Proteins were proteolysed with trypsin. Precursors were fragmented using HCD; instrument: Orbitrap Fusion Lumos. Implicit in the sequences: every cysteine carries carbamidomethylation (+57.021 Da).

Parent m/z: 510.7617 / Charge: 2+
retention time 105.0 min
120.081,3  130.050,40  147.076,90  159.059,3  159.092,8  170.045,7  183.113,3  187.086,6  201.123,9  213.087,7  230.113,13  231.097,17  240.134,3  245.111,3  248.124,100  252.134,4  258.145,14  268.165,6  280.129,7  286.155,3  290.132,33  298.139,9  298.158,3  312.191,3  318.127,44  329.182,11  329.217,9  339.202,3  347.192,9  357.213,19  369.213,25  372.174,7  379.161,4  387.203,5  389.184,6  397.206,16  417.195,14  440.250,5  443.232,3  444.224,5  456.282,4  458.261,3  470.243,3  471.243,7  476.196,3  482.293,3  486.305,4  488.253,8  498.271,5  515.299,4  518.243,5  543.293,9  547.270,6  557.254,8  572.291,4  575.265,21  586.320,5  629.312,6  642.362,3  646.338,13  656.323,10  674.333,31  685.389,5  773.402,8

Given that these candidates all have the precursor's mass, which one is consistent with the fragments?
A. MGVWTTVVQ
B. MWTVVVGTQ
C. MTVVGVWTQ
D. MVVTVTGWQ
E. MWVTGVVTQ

E, namely MWVTGVVTQ. Count of matched b and y ions: 2 for A, 5 for B, 4 for C, 1 for D and 9 for E.

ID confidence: 0.99
Peak labels: 130.050: y1-NH3, 147.076: y1, 159.092: W immonium, 183.113: int VT-H2O, 201.123: int VT, 230.113: y2-H2O, 231.097: y2-NH3, 240.134: int VTG-H2O, 248.124: y2, 258.145: int VTG, 286.155: int WV, 290.132: a2, 318.127: b2, 329.182: y3-H2O, 347.192: y3, 357.213: int VTGV, 387.203: int WVT, 417.195: b3, 444.224: int WVTG, 518.243: b4, 547.270: a5, 557.254: b5-H2O, 575.265: b5, 586.320: y6-H2O, 646.338: a6, 656.323: b6-H2O, 674.333: b6, 685.389: y7-H2O, 773.402: b7